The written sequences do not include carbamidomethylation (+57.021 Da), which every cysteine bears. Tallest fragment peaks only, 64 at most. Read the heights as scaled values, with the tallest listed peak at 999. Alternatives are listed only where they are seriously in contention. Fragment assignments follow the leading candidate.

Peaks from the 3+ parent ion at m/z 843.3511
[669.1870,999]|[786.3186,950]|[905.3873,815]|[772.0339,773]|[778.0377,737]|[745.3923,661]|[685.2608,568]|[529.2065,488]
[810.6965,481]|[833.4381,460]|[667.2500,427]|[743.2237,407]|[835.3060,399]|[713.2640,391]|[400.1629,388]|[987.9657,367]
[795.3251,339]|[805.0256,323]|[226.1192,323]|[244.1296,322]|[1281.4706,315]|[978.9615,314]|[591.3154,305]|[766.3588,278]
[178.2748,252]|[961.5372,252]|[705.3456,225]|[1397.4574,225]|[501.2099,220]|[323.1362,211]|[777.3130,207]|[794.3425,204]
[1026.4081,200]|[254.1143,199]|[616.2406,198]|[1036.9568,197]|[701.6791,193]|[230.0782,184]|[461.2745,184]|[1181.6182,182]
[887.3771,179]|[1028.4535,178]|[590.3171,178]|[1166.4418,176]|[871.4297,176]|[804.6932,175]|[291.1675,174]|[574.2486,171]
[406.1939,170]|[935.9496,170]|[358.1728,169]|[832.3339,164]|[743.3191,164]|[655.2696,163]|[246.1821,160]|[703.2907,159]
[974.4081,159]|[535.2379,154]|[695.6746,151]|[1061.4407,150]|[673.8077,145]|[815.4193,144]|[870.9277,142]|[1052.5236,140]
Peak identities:
230.08	b2
246.18	y2
358.17	b3
461.27	y4
574.25	b5
590.32	y5
703.29	b6
705.35	y6
810.70	precursor-H3PO4 3+
832.33	b7
833.44	y7
961.54	y8
1036.96	y18-H3PO4 2+
Call: NDKSEEEQS[+79.9663]SSS[+79.9663]VKKDETNVK, probability 0.20; NDKSEEEQSSS[+79.9663]S[+79.9663]VKKDETNVK, probability 0.20; NDKSEEEQSS[+79.9663]SS[+79.9663]VKKDETNVK, probability 0.15; NDKSEEEQS[+79.9663]SS[+79.9663]SVKKDETNVK, probability 0.15
Precursor neutral mass: 2527.031 Da

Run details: Species listed for the study: Saccharomyces cerevisiae and Homo sapiens. Sample conditions: extract: phosphopeptides (Fe(III)-IMAC enrichment). MS instrument: Orbitrap Fusion Lumos.